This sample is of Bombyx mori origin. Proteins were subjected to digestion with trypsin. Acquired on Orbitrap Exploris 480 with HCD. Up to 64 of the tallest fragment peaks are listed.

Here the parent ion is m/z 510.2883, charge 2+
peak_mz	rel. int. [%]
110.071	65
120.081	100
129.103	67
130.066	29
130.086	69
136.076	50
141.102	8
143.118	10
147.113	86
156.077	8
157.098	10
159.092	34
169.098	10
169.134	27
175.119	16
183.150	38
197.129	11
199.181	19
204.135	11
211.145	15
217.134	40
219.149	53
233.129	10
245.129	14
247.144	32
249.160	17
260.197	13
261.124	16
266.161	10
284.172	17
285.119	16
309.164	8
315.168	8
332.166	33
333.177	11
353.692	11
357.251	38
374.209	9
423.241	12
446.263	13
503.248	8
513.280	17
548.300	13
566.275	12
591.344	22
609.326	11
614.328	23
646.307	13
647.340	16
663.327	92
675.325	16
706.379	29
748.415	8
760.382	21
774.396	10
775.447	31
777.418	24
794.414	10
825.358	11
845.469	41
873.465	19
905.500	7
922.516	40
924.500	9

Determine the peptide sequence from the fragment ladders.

Precursor m/z 510.2883 at 2+ works out to 1018.562 Da neutral mass.

The y ladder begins at 19.018 (water plus a proton) and is read from the C-terminus:
y1 147.113: +128.095 = K
y2 260.197: +113.084 = L/I
y3 357.251: +97.054 = P
y 775.447: +418.196 = a gap (residues unknown)
y 922.516: +147.069 = F
Remaining mass between the last y ion and MH+: 97.05 = P

b series, reading in from the N-terminus, initial value a proton (1.007):
b2 245.129: +244.122 = a gap (could be F + P, or L/I + M, in either order)
b4 548.300: +303.171 = a gap (could be F + R, in either order)
b5 663.327: +115.027 = D
b6 760.382: +97.055 = P
b7 873.465: +113.083 = L/I
The whole peptide (MH+ - H2O) lies 128.09 above the last b ion, matching K

The steps fix PF(303.171 Da)DPLK, where a mass stands for residues that they leave open. L is written for L/I.

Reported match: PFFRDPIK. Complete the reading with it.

The gap of 303.171 is FR, calculated 303.170.
Whole peptide: calculated 1018.560 Da, measured 1018.562.

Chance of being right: 0.99
Assigned peaks: {"Imm-F": 120.081, "b5": 663.327, "y1": 147.113, "y1-NH3": 130.086, "y1-H2O": 129.103, "a7": 845.469, "a2": 217.134, "y7": 922.516, "y3": 357.251, "int(PI-CO)": 183.150, "b5 2+": 332.166, "y6": 775.447, "b6": 760.382, "b7": 873.465, "int(PI)": 211.145, "b2": 245.129, "b5-NH3": 646.307, "b4": 548.300, "y2": 260.197, "int(FFRD)": 566.275}